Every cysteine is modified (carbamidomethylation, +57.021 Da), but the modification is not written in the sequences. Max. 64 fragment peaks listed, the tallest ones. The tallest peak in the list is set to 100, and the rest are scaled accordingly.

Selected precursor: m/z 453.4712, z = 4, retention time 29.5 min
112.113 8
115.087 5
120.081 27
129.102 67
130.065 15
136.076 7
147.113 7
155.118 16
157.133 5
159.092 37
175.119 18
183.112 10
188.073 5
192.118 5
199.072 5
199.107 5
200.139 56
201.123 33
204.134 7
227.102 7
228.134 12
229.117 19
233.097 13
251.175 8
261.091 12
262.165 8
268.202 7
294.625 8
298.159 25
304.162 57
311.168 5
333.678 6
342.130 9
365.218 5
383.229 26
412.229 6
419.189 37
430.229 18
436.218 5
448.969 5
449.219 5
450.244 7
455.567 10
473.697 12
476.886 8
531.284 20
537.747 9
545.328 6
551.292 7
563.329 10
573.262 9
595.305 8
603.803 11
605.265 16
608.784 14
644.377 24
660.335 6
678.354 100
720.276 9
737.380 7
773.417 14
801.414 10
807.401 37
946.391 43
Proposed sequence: [+26.0157]-IKDPDAAKPEDWDER
Estimated confidence: 0.65
Other possibilities: none found
Measured neutral mass: 1809.856 Da
Annotated peaks: 175.12 y1 | 304.16 y2 | 419.19 y3 | 605.27 y4 | 946.39 y7 | 473.70 y7²⁺ | 537.75 y8²⁺ | 573.26 y9²⁺ | 608.78 y10²⁺ | 476.89 y12³⁺ | 268.20 b2 | 383.23 b3 | 192.12 b3²⁺ | 595.31 b5 | 298.16 b5²⁺ | 333.68 b6²⁺ | 737.38 b7 | 603.80 b11²⁺ | 294.63 y4-NH3²⁺ | 251.18 b2-NH3 | 365.22 b3-H2O | 183.11 b3-H2O²⁺ | 112.11 a1 | 448.97 precursor-H2O⁴⁺ | 449.22 precursor-NH3⁴⁺ | 342.13 internal-PED | 159.09 imm. W

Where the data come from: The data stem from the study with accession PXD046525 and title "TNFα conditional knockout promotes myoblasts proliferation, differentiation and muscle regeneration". The biological source of the sample is Mus musculus. The sample: material: primary myoblasts; genotype: floxed control (Tnf flox); time: 2 days differentiation; extract: cytoplasmic protein fraction. Protein cleavage by trypsin. Spectra were acquired by HCD fragmentation; the instrument was Orbitrap Exploris 480.